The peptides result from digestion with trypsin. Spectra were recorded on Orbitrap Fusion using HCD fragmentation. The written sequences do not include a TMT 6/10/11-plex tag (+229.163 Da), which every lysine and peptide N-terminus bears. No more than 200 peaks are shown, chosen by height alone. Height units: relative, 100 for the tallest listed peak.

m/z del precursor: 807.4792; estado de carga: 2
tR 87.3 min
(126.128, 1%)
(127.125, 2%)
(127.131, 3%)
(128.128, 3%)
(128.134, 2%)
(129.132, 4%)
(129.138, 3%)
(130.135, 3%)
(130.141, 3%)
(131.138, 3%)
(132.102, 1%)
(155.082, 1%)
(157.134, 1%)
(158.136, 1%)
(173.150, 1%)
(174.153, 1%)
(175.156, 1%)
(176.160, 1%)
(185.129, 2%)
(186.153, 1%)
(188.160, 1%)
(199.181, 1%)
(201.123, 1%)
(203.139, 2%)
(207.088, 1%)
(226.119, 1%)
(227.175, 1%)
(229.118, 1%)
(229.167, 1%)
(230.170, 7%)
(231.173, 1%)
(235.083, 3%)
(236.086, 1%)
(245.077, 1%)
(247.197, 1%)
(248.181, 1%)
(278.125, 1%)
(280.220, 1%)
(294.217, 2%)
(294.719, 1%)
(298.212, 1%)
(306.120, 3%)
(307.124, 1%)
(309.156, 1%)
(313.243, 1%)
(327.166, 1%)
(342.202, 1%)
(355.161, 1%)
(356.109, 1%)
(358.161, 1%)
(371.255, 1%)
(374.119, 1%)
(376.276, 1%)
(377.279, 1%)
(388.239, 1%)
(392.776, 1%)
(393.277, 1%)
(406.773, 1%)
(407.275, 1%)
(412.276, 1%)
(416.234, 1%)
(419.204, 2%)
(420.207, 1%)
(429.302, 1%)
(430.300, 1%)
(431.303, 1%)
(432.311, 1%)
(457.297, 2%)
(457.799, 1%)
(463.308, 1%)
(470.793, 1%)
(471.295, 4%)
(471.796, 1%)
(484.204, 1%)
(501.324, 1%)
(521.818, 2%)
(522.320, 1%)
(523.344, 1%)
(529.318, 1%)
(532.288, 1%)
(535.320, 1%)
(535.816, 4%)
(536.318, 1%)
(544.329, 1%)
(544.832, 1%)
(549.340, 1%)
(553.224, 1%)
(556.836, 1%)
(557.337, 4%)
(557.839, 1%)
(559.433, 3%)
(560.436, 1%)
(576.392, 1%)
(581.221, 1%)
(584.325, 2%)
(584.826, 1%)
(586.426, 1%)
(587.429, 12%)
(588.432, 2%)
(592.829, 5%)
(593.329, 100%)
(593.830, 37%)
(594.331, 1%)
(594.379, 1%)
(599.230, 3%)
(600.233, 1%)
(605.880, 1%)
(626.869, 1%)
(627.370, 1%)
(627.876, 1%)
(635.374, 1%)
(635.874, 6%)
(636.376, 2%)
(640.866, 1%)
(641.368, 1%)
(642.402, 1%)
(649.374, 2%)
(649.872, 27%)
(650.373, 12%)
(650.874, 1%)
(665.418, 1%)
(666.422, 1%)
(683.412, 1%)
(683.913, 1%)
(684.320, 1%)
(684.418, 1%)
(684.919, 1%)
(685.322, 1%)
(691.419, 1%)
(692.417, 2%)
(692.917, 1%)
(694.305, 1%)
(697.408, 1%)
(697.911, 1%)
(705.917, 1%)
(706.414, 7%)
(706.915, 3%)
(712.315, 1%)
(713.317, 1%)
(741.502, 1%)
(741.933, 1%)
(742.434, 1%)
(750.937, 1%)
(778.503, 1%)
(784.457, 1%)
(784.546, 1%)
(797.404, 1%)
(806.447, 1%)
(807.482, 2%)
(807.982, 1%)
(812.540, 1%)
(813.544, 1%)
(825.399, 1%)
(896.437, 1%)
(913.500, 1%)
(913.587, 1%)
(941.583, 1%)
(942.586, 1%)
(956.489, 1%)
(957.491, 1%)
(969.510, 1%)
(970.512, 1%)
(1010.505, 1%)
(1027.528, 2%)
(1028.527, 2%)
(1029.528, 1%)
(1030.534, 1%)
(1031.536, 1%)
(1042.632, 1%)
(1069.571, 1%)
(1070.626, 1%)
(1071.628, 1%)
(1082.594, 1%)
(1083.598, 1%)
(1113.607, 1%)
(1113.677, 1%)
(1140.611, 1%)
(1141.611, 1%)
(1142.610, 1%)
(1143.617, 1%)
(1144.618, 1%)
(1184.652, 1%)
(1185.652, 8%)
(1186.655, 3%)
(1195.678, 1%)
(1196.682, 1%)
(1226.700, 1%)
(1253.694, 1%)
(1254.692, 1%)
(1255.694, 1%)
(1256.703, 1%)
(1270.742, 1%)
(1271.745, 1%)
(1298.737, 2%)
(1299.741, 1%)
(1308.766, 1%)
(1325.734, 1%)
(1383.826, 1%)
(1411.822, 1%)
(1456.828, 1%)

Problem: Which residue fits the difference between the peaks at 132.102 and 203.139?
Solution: Delta = 71.037; match: alanine (A) (residue mass 71.037).

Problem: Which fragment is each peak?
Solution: y1+ +L = 132.102; y2+ +A = 203.139; y5+ +DLL = 544.329; y10+ = 1027.528; b1+ +K = 587.429; b3+ +PG = 741.502; b4+ +A = 812.540; b5+ +E = 941.583; b5++ = 471.295; b6+ +E = 1070.626; b6++ = 535.816; b7+ +D = 1185.652; b7++ = 593.329; b8+ +L = 1298.737; b8++ = 649.872; b9+ +L = 1411.822; b9++ = 706.414; b10++ +A = 741.933; y2-H2O+ = 185.129; y3-H2O+ = 298.212; b7-H2O++ = 584.325; b8-H2O++ = 640.866; b9-H2O++ = 697.408; a1+ = 559.433; a4+ = 784.546; a5+ = 913.587; a6+ = 1042.632; a8+ = 1270.742; a9+ = 1383.826; p++ = 807.482; internal-PG = 155.082; internal-LL-CO = 199.181; internal-DL-CO = 201.123; internal-PGA = 226.119; internal-LL = 227.175; internal-DL = 229.118; internal-ED = 245.077; internal-DLL = 342.202; internal-PGAE = 355.161; internal-EED-H2O = 356.109; internal-EDL = 358.161; internal-EED = 374.119; internal-PGAEE = 484.204; internal-PGAEED = 599.230; cleaved tag = 230.170; reporter ion = 126.128; reporter ion = 127.125; reporter ion = 127.131; reporter ion = 128.128; reporter ion = 128.134; reporter ion = 129.132; reporter ion = 129.138; reporter ion = 130.135; reporter ion = 130.141; reporter ion = 131.138; cleaved tag isotope = 231.173; b5++ isotope = 471.796; b6++ isotope = 536.318; a1+ isotope = 560.436; b7-H2O++ isotope = 584.826; b1+ isotope = 588.432; b7++ isotope = 593.830; b7++ 2nd isotope = 594.331; internal-PGAEED isotope = 600.233; b8-H2O++ isotope = 641.368; b8++ isotope = 650.373; b8++ 2nd isotope = 650.874; b9-H2O++ isotope = 697.911; b9++ isotope = 706.915; b10++ isotope = 742.434; p++ isotope = 807.982; b4+ isotope = 813.544; b5+ isotope = 942.586; b6+ isotope = 1071.628; b7+ isotope = 1186.655; a8+ isotope = 1271.745; b8+ isotope = 1299.741

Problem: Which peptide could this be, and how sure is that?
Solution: KPGAEEDLLAL
Estimated confidence: firm

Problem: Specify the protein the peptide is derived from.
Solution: GH05942p (DmTOM1, Q9VSZ1), residues 533 to 543.

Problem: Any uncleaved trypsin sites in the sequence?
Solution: Count: 0.